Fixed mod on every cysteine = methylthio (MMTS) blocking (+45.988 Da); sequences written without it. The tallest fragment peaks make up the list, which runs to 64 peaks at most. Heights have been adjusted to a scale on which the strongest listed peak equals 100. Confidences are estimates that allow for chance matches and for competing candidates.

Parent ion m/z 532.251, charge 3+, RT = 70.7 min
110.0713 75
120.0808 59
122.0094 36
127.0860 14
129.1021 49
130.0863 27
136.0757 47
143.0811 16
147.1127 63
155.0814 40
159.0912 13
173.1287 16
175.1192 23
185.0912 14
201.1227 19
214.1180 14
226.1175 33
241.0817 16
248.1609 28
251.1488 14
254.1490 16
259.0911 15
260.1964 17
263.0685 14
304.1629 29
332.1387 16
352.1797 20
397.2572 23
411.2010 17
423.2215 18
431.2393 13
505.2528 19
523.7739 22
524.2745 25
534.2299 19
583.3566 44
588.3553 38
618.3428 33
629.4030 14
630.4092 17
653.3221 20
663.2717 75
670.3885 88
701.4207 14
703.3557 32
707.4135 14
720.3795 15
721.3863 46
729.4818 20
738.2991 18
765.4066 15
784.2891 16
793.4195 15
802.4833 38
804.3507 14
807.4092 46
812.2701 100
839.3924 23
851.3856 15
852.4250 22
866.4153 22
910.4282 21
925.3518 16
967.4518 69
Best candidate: [-17.0265]-QGIDHECLSSVHLK, probability 0.99
Modifications: cyclisation to pyroglutamate on the N-terminus
Molecular formula: C67H107N19O22S2
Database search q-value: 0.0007
Organism: Rattus norvegicus
Neutral mass: 1593.731 Da
Residues whose order the peaks leave open: Q1-H5, S10-V11
Labelled peaks:
110.0713 75 imm H
120.0808 59 ?
122.0094 36 ?
127.0860 14 ?
129.1021 49 y1-H2O
130.0863 27 y1-NH3
136.0757 47 ?
143.0811 16 ?
147.1127 63 y1
155.0814 40 ?
159.0912 13 ?
173.1287 16 ?
175.1192 23 ?
185.0912 14 ?
201.1227 19 ?
214.1180 14 ?
226.1175 33 ?
241.0817 16 ?
248.1609 28 ?
251.1488 14 ?
254.1490 16 a3
259.0911 15 ?
260.1964 17 y2
263.0685 14 ?
304.1629 29 ?
332.1387 16 b6 2+
352.1797 20 ?
397.2572 23 y3
411.2010 17 int SSVH
423.2215 18 ?
431.2393 13 ?
505.2528 19 ?
523.7739 22 ?
524.2745 25 ?
534.2299 19 b5
583.3566 44 y5
588.3553 38 ?
618.3428 33 ?
629.4030 14 ?
630.4092 17 ?
653.3221 20 ?
663.2717 75 b6
670.3885 88 y6
701.4207 14 ?
703.3557 32 ?
707.4135 14 ?
720.3795 15 ?
721.3863 46 ?
729.4818 20 ?
738.2991 18 ?
765.4066 15 ?
784.2891 16 ?
793.4195 15 ?
802.4833 38 ?
804.3507 14 ?
807.4092 46 ?
812.2701 100 b7
839.3924 23 ?
851.3856 15 ?
852.4250 22 ?
866.4153 22 ?
910.4282 21 ?
925.3518 16 b8
967.4518 69 ?

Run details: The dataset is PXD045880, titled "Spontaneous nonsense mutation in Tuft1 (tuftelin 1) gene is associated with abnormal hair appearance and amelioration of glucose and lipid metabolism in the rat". The material is from Rattus norvegicus. Experimental condition: strain: BXH6 recombinant inbred; material: liver; genotype: Tuft1 nonsense mutant. Enzyme used for proteolysis: trypsin. MS2 spectra: HCD, acquired on Orbitrap Exploris 480.